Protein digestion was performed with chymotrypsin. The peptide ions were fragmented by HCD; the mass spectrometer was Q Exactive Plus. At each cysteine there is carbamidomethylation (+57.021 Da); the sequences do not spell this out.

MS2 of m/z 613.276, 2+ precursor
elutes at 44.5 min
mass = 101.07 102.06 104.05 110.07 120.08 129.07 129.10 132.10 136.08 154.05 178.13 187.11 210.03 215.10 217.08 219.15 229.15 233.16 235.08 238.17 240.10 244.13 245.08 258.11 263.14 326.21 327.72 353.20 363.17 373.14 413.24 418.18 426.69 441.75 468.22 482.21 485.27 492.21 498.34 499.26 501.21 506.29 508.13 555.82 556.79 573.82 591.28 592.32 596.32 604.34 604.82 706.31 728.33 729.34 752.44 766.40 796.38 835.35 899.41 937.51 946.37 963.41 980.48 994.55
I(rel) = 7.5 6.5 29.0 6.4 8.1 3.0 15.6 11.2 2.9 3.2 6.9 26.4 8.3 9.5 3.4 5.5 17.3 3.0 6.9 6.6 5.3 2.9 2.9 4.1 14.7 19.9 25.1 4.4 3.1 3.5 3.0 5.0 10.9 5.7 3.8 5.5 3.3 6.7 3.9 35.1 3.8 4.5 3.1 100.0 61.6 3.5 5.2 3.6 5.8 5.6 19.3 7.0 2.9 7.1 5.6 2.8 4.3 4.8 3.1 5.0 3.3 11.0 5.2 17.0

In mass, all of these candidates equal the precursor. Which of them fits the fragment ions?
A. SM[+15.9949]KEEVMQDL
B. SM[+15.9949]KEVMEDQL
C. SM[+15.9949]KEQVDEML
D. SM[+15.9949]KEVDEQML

D
In terms of matched b and y ions, the counts are 4 for A, 5 for B, 7 for C and 11 for D.

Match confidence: secure, 99%
Matched peaks: imm M at 104.05, y(2) at 263.14, y(1) at 132.10, b(8) at 963.41, imm Q at 101.07, b(6) at 706.31, b(2) at 235.08, b(4) at 492.21, imm E at 102.06, b(8)²⁺ at 482.21, b(5) at 591.28, b(7)²⁺ at 418.18, b(7) at 835.35, b(8)-NH3 at 946.37, b(8)-CH4SO at 899.41, b(3) at 363.17